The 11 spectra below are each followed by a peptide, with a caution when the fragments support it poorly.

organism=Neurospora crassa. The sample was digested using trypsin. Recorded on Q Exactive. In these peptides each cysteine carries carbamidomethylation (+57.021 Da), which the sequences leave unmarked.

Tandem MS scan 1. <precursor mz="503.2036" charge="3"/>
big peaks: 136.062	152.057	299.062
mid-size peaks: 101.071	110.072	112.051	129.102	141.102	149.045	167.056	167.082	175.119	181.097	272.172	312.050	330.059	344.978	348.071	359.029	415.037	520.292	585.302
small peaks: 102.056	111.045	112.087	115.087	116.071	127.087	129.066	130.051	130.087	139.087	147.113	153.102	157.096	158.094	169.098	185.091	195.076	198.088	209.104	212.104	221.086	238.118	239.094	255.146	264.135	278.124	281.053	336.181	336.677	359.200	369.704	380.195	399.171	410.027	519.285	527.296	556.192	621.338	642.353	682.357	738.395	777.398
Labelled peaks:
mz,ion
102.056,Imm-E
110.072,Imm-H
112.087,Imm-R-17
158.094,y1-17
175.119,y1
209.104,b2
255.146,y2-17
272.172,y2
278.124,b3-98
359.200,y3
556.192,b5-18
585.302,y5
682.357,y6
Peptide matches:
1. HAS[+79.9663]PTAT[+79.9663]PPESPR 0.75
2. HASPT[+79.9663]AT[+79.9663]PPESPR 0.05
3. HAS[+79.9663]PT[+79.9663]ATPPESPR 0.05

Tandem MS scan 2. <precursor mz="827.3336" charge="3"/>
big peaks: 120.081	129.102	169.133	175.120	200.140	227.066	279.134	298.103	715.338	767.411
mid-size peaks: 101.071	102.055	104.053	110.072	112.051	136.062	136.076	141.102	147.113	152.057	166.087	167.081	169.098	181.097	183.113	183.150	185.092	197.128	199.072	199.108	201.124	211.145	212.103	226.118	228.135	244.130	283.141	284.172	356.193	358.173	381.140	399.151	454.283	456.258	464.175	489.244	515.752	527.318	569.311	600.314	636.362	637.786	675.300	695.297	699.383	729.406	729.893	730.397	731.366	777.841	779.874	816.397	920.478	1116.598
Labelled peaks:
mz,ion
102.055,a1
104.053,Imm-M
110.072,Imm-H
175.120,y1
358.173,y6^2
489.244,y4
715.338,y6
816.397,y7
Peptide matches:
1. [+42.0106]-SMSDSHES[+79.9663]PNLEDLTPEEANR 0.45
2. something unlisted 0.55

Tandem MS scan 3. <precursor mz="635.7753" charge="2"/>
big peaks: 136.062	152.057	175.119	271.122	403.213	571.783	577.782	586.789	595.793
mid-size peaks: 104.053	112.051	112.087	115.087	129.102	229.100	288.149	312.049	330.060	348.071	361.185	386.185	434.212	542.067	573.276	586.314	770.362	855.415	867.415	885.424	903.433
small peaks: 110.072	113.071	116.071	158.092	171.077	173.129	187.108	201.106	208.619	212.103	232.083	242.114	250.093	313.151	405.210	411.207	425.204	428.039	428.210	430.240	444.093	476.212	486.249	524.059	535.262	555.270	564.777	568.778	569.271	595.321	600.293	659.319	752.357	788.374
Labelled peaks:
mz,ion
104.053,Imm-M
112.087,Imm-R-17
158.092,y1-17
175.119,y1
212.103,internal-PGG
271.122,b2-17
288.149,b2
313.151,internal-PGGT
386.185,y3-17
403.213,y3
425.204,b4-17
434.212,b9-98^2
486.249,y4-98
573.276,y5-98
586.789,p-98^2
600.293,b6
770.362,b8-98
788.374,y8-98
867.415,b9-98
885.424,y9-98
Peptide matches:
1. MRPGGTST[+79.9663]PMR 0.90
2. MRPGGTS[+79.9663]TPMR 0.10

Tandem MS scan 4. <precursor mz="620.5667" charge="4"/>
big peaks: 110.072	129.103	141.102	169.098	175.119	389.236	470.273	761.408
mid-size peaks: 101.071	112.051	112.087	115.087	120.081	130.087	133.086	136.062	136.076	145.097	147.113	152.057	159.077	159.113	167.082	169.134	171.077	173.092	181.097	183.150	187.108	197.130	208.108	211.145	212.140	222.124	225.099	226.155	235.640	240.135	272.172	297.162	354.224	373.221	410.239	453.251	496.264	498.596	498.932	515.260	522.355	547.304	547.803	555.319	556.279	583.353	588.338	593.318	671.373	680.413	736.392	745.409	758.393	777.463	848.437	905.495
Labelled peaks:
mz,ion
101.071,a1
110.072,Imm-H
112.087,Imm-R-17
169.098,b3-17^2
175.119,y1
208.108,b2-18
235.640,y4^2
373.221,y3
389.236,y7^2
453.251,y4-17
470.273,y4
583.353,y5
680.413,y6
777.463,y7
Peptide matches:
1. QPKPQGHLRS[+79.9663]PKST[+79.9663]PPLPPTR 0.50
2. QPKPQGHLRS[+79.9663]PKS[+79.9663]TPPLPPTR 0.25
3. QPKPQGHLRSPKS[+79.9663]T[+79.9663]PPLPPTR 0.15

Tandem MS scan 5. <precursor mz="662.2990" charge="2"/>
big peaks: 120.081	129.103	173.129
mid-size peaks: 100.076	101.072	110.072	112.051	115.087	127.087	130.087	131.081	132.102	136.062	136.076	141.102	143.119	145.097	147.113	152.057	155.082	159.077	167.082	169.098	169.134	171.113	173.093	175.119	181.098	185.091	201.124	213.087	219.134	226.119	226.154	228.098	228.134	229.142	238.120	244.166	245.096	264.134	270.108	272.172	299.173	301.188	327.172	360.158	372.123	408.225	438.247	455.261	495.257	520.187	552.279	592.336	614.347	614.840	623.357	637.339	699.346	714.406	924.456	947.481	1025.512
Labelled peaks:
mz,ion
120.081,Imm-F
129.103,y1-18
130.087,y1-17
147.113,y1
173.129,a2
201.124,b2
408.225,y4
495.257,y5
552.279,y6
699.346,y7
924.456,y10-98
1025.512,y11-98
Peptide matches:
1. SLTGS[+79.9663]VFGSGGFK 0.75
2. SLT[+79.9663]GSVFGSGGFK 0.10

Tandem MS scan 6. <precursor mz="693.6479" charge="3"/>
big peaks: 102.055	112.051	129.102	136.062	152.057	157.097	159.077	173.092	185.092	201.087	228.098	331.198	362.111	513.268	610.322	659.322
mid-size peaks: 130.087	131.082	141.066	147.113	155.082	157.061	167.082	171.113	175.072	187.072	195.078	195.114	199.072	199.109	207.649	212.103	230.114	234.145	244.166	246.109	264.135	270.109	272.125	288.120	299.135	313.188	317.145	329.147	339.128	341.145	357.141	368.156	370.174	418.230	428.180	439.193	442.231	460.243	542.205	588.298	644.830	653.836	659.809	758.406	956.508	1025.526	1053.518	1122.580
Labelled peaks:
mz,ion
102.055,Imm-E
129.102,y1-18
130.087,y1-17
131.082,internal-SA-28
141.066,internal-SA-18
147.113,y1
157.061,internal-SS-18
157.097,y3-18^2
159.077,internal-SA
167.082,internal-SP-18
171.113,internal-VA
173.092,a2
175.072,internal-SS
185.092,internal-SP
195.114,internal-PP
199.109,internal-PT
201.087,b2
212.103,internal-ASA-18
228.098,internal-SSA-18
230.114,internal-ASA
234.145,y2
246.109,internal-SSA
270.109,b3-18
288.120,b3
313.188,y3-18
317.145,internal-SASA
329.147,internal-AQE
331.198,y3
357.141,b4-18
362.111,internal-PPS[+79.9663]
428.180,b5-18
442.231,y4-18
460.243,y4
513.268,y10-98^2
588.298,y5
610.322,y12-98^2
653.836,y13-98^2
758.406,y7
956.508,y9
1025.526,y10-98
1122.580,y11-98
Peptide matches:
1. AESSASAASPPS[+79.9663]PTVAQEPSK 0.98

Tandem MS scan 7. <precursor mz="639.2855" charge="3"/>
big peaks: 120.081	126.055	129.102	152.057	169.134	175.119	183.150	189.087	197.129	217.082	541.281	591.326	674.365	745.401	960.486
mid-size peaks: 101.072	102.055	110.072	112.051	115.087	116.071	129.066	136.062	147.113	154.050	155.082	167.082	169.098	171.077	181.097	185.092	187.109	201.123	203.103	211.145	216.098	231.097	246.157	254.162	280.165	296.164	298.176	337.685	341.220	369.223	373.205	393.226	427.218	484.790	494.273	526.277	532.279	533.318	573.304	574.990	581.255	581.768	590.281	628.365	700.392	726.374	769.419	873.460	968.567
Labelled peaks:
mz,ion
101.072,Imm-Q
102.055,Imm-E
120.081,Imm-F
175.119,y1
189.087,a2
216.098,internal-SGA
217.082,b2
246.157,y2
280.165,internal-PVT-18
296.164,y5^2
298.176,internal-PVT
337.685,y6-98^2
373.205,y7-98^2
393.226,y3
427.218,internal-EPVT
494.273,y4
591.326,y5
674.365,y6-98
745.401,y7-98
873.460,y9-98
960.486,y10-98
Peptide matches:
1. SEPVTESQSGAAT[+79.9663]PTFAR 0.99

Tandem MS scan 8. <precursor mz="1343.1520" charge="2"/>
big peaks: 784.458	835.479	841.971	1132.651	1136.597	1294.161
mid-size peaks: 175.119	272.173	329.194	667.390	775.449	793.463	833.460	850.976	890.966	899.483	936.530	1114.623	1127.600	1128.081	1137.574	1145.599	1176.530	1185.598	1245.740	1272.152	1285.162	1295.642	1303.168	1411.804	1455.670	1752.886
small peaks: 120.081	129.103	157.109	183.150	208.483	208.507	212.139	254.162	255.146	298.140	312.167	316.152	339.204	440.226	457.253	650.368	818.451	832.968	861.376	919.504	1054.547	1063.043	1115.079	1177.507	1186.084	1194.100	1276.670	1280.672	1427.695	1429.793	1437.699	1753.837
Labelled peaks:
mz,ion
120.081,Imm-F
157.109,y1-18
175.119,y1
254.162,y2-18
255.146,y2-17
272.173,y2
298.140,b3-18
312.167,y3-17
316.152,b3
329.194,y3
339.204,internal-PIQ
440.226,y4-17
457.253,y4
650.368,y6-17
667.390,y6
784.458,y15-98^2
818.451,y8-17
833.460,y15^2
835.479,y8
841.971,y16-98^2
890.966,y16^2
899.483,y17-98^2
919.504,y9-17
936.530,y9
1132.651,y11
1136.597,y21-98^2
1176.530,b10
1185.598,y21^2
1194.100,y22-98^2
1245.740,y12
1294.161,p-98^2
1411.804,y14-98
1455.670,b13-98
Peptide matches:
1. VTDFPTEDDRPS[+79.9663]LPVTPAPIQGPR 0.99

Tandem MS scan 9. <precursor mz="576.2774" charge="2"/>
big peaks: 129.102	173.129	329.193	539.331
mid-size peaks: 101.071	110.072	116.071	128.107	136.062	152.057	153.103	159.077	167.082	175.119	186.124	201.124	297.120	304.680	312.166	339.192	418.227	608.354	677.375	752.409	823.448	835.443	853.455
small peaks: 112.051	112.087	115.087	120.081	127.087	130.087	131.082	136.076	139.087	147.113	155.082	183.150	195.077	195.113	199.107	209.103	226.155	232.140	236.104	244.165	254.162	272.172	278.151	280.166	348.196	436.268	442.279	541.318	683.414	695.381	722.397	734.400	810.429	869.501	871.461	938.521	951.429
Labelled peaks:
mz,ion
112.087,Imm-R-17
127.087,internal-PG-28
131.082,internal-TG-28
155.082,internal-PG
159.077,internal-TG
173.129,a2
175.119,y1
201.124,b2
232.140,y2
304.680,y6-98^2
312.166,y3-17
329.193,y3
348.196,y7-98^2
442.279,y4
539.331,y5
608.354,y6-98
695.381,y7-98
752.409,y8-98
853.455,y9-98
951.429,y9
Peptide matches:
1. TVTGSS[+79.9663]PLPGR 0.98

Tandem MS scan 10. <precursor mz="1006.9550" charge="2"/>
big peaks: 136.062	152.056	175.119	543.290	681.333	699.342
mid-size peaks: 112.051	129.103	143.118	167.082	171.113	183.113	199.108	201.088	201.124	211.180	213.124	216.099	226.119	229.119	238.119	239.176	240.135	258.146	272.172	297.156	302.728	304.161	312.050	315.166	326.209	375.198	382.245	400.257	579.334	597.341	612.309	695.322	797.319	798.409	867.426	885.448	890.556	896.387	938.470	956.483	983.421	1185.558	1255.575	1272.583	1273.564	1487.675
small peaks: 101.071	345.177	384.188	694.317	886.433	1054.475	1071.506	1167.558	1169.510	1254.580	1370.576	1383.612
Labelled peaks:
mz,ion
101.071,Imm-Q
143.118,a2
171.113,b2
175.119,y1
183.113,internal-LS-18
201.088,internal-AE
201.124,internal-LS
216.099,internal-SQ
240.135,b3-18
258.146,b3
297.156,b4-18
304.161,y2
315.166,b4
345.177,internal-SGLS
375.198,y3
543.290,y5
612.309,y6-98
699.342,y7-98
797.319,y7
798.409,y8-98
885.448,y9-98
896.387,y8
956.483,y10-98
983.421,y9
1071.506,y11-98
1185.558,y12-98
1272.583,y13-98
1487.675,y15-98
Peptide matches:
1. GLSGLSQSNDASVSS[+79.9663]PAAER 0.90

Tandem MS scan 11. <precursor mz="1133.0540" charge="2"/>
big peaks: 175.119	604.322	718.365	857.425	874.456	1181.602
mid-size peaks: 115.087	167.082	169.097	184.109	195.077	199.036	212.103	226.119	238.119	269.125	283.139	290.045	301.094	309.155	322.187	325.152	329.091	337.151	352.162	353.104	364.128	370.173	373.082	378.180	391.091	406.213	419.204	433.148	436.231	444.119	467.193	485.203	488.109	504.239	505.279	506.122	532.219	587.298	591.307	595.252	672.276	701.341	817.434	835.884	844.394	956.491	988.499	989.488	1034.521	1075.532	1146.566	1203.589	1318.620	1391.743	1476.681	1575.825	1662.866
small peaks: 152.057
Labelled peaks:
mz,ion
175.119,y1
364.128,b3
433.148,internal-PS[+79.9663]PA
505.279,b6-98
532.219,b5
591.307,y11^2
672.276,b7-18
857.425,y8
956.491,y9
1181.602,y11
1391.743,y13
1575.825,y15
1662.866,y16
Peptide matches:
1. VPS[+79.9663]PAASPSPIPQVPQQSGGQR 0.90